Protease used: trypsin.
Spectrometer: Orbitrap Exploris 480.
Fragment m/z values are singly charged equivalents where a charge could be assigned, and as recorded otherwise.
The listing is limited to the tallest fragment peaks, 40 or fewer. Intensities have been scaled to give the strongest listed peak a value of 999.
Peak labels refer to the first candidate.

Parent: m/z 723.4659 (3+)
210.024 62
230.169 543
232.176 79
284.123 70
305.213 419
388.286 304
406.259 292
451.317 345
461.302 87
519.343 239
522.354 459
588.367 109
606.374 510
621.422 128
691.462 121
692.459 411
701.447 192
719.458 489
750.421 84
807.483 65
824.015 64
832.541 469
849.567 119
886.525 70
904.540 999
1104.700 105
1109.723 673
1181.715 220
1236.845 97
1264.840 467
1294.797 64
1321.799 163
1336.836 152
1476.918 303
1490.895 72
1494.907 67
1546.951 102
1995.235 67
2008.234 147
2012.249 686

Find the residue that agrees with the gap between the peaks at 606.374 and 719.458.
The interval measures 113.084 and matches leucine or isoleucine (L/I), residue mass 113.084.

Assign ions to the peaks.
[(284.123, "internal PDA"), (305.213, "whole tag"), (406.259, "b1"), (451.317, "y1"), (519.343, "b2"), (522.354, "y2"), (588.367, "b3-H2O"), (606.374, "b3"), (621.422, "y3"), (691.462, "a4"), (692.459, "y4"), (701.447, "b4-H2O"), (719.458, "b4"), (807.483, "y5"), (824.015, "b10++"), (832.541, "b5"), (886.525, "y6-H2O"), (904.540, "y6"), (1236.845, "a6"), (1264.840, "b6"), (1336.836, "y7"), (1476.918, "b8")]

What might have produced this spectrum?
[TMTpro]-TLSIIK[TMTpro]PDAVAK[TMTpro] (99%)

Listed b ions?
b1, b2, b3, b4, b5, b6, b8 and b10.

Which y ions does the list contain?
y1, y2, y3, y4, y5, y6 and y7.

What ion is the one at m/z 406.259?
For m/z 406.259, the assignment is b1: the first residue (T), charge 1+.

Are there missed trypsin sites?
No missed sites.